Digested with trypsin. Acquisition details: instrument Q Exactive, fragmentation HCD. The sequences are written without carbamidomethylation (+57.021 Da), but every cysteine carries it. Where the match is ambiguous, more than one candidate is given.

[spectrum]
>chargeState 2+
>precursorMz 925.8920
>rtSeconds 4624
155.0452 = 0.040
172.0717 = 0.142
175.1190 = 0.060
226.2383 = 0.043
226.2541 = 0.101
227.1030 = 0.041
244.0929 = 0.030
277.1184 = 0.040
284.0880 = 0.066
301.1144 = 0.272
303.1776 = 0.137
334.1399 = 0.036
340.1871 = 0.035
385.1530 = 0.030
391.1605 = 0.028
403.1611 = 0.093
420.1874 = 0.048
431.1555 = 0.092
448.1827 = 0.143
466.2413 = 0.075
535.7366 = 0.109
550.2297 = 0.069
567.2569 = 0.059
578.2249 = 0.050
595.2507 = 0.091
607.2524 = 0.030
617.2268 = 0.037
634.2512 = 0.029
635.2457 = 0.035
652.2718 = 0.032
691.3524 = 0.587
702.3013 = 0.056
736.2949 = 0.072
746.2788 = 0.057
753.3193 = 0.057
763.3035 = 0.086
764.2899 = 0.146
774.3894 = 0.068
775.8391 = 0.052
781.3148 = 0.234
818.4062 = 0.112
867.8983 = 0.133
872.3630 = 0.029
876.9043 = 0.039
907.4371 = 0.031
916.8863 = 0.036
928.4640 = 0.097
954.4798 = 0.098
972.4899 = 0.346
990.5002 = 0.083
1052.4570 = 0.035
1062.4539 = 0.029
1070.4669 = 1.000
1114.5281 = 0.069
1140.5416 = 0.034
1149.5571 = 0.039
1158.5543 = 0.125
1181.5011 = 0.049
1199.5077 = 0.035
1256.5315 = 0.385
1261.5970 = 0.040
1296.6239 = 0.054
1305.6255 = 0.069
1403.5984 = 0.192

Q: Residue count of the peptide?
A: A total of 16 residues.

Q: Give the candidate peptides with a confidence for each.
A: GNEFFGEPTT[Phospho]PQYGAR (confidence 0.99)

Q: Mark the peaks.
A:
155.0452	b2-NH3
172.0717	b2
175.1190	y1
227.1030	int(EP)
244.0929	int(NE)
277.1184	int(EF)
284.0880	b3-NH3
301.1144	b3
303.1776	y3
334.1399	int(FGE)
391.1605	int(NEF)
420.1874	a4
431.1555	b4-NH3
448.1827	b4
466.2413	y4
535.7366	y9 2+
567.2569	a5
578.2249	b5-NH3
595.2507	b5
635.2457	b6-NH3
652.2718	b6
691.3524	y6
702.3013	y12 2+
753.3193	a7
763.3035	b7-H2O
764.2899	b7-NH3
774.3894	y7-H3PO4
775.8391	y13 2+
781.3148	b7
872.3630	y7
876.9043	precursor-H3PO4 2+
916.8863	precursor-H2O 2+
972.4899	y9-H3PO4
1052.4570	y9-H2O
1062.4539	b10-H3PO4
1070.4669	y9
1158.5543	y11-H3PO4
1181.5011	y10-H2O
1199.5077	y10
1256.5315	y11
1305.6255	y12-H3PO4
1403.5984	y12